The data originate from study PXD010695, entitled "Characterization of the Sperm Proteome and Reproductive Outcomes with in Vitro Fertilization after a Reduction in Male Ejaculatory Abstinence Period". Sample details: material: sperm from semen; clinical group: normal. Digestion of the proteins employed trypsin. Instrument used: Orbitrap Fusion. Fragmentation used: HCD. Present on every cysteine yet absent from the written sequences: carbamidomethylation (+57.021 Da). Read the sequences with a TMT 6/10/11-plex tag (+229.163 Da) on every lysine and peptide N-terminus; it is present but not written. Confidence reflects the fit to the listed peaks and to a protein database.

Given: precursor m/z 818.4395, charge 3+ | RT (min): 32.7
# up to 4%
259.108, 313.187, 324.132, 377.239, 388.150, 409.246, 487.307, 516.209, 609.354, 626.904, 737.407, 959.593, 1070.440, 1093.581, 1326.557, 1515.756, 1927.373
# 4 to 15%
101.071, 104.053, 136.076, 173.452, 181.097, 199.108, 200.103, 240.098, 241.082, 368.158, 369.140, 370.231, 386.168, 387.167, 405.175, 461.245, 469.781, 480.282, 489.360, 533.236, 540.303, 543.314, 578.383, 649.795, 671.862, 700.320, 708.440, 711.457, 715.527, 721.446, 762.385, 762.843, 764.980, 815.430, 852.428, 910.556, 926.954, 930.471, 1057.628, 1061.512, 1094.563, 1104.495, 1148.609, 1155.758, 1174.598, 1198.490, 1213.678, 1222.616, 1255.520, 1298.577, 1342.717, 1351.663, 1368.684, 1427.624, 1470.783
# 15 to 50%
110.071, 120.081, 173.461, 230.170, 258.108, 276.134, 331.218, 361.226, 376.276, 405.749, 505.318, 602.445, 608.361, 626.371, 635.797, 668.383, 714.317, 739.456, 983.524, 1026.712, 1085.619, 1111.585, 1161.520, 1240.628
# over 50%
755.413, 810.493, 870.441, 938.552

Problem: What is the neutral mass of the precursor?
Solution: 2452.297 Da = 3 × (m/z − 1.00728).

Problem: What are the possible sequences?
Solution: TPPTLAQFQEQIDSYEK (prob. 0.99)

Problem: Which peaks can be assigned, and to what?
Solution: y1 (376.276), y2 (505.318), y3 (668.383), y4 (755.413), y5 (870.441), y6 (983.524), y7 (1111.585), y8 (1240.628), y9 (1368.684), y10 (1515.756), b1 (331.218), b4 (626.371), b5 (739.456), b6 (810.493), b7 (938.552), b8 (1085.619), b9 (1213.678), b10 (1342.717), b11 (1470.783), y2-18 (487.307), y4-18 (737.407), y5-18 (852.428), y7-18 (1093.581), y7-17 (1094.563), y8-18 (1222.616), y9-17 (1351.663), b4-18 (608.361), b5-18 (721.446), a5 (711.457), a7 (910.556), a8 (1057.628), internal-PT-18 (181.097), internal-PT (199.108), internal-AQ (200.103), internal-QE-18 (240.098), internal-QE (258.108), internal-QF (276.134), internal-LAQ (313.187), internal-QEQ-18 (368.158), internal-QEQ (386.168), internal-FQE-18 (387.167), internal-FQE (405.175), internal-PPTL (409.246), internal-PPTLA (480.282), internal-QFQE (533.236), imm Q (101.071), imm F (120.081), imm Y (136.076), whole tag (230.170)

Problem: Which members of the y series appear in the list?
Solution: y1, y2, y3, y4, y5, y6, y7, y8, y9 and y10.

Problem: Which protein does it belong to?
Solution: Dynein axonemal heavy chain 17 (DNAH17, Q9UFH2), residues 1028 to 1044.

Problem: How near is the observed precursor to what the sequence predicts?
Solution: The theoretical value, m/z 818.4370, yields a relative error of +3.1 ppm.

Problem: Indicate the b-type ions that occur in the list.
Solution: b1, b4, b5, b6, b7, b8, b9, b10 and b11.